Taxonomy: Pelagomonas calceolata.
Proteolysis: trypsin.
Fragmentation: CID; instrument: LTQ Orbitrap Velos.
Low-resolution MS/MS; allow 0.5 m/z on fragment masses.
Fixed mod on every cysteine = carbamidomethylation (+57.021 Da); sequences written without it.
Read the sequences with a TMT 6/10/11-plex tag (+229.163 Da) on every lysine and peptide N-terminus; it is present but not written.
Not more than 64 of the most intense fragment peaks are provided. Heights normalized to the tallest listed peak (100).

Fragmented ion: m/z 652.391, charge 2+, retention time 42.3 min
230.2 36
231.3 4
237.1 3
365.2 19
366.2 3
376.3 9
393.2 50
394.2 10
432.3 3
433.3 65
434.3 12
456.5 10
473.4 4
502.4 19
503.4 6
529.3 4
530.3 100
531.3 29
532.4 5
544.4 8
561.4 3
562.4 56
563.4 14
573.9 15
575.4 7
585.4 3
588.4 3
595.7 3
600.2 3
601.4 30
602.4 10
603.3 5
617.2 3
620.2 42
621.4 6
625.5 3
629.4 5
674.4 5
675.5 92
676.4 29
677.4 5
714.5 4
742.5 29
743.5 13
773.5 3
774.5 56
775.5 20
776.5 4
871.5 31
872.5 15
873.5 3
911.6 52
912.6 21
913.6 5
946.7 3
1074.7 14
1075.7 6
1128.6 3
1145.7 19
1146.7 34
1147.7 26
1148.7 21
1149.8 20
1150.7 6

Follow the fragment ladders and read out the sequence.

With a charge of 2+, the precursor at m/z 652.391 amounts to 1302.767 Da as a neutral molecule.

y ladder (C-terminus first), start = water + proton (19.018):
y1 376.3: +357.3 = K(+229.16)
y2 433.3: +57.0 = G
y3 562.4: +129.1 = E
y4 675.5: +113.1 = L/I
y5 774.5: +99.0 = V
y6 911.6: +137.1 = H
Between the last y ion and the whole peptide (MH+): 392.2 = Y with the terminal +229.16

b series, read from the N-terminus, beginning at a proton (1.007):
b1 393.2: +392.2 = Y with the terminal +229.16
b2 530.3: +137.1 = H
b3 629.4: +99.1 = V
b4 742.5: +113.1 = L/I
b5 871.5: +129.0 = E
MH+ less water exceeds the last b ion by 414.3, corresponding to possibly G + K(+229.16)

The spectrum matches YHVIEGK, whose calculated mass is 1302.770 Da. The masses do not tell L from I, so that choice is not read from the ladders.

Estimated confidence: 0.99
Annotated peaks: y1 = 376.3; y2 = 433.3; y3 = 562.4; y4 = 675.5; y5 = 774.5; y6 = 911.6; y6++ = 456.5; b1 = 393.2; b2 = 530.3; b3 = 629.4; b4 = 742.5; b5 = 871.5; y3-H2O = 544.4; a1 = 365.2; a2 = 502.4; a3 = 601.4; a4 = 714.5; b1 iso1 = 394.2; y2 iso1 = 434.3; b2 iso1 = 531.3; y3 iso1 = 563.4; y4 iso1 = 676.4; b4 iso1 = 743.5; y5 iso1 = 775.5; b5 iso1 = 872.5; y6 iso1 = 912.6